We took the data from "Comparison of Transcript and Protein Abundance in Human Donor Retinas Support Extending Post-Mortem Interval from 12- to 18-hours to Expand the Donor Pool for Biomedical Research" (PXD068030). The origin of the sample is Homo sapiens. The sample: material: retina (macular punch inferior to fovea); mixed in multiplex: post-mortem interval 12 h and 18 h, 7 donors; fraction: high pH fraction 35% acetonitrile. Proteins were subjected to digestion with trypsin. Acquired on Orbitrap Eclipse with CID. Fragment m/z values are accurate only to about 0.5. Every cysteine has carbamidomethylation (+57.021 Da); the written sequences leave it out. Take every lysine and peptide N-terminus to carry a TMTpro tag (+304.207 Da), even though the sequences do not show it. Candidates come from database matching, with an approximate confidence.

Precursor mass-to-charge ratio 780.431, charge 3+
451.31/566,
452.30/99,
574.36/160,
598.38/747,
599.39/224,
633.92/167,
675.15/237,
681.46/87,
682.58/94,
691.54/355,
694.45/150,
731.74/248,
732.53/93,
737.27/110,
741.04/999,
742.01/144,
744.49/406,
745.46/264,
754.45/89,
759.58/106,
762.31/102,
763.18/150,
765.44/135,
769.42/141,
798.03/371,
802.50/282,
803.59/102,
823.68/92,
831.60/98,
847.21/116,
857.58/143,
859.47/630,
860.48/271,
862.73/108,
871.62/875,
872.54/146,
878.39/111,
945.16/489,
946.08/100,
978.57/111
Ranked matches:
#1 GLVGLSFCGADVGGFFK (0.99)
Modified residues: only the fixed ones
Elemental formula: C96[13C]14H169N21[15N]4O28S
Monoisotopic mass: 2338.2641 Da
Protein's organism: Homo sapiens
Observed mass: 2338.271 Da
Stretches of unproven order: G1-V3, G4-L5, C8-A10
Fragment matches: 451.31 y1, 452.30 y1 iso1, 574.36 b3, 598.38 y2, 599.39 y2 iso1, 633.92 b10(2+), 681.46 y10(2+), 691.54 b11(2+), 741.04 b12(2+), 744.49 b5, 745.46 y3, 769.42 b13(2+), 798.03 b14(2+), 802.50 y4, 803.59 y4 iso1, 831.60 b6, 859.47 y5, 860.48 y5 iso1, 871.62 b15(2+), 945.16 b16(2+), 978.57 b7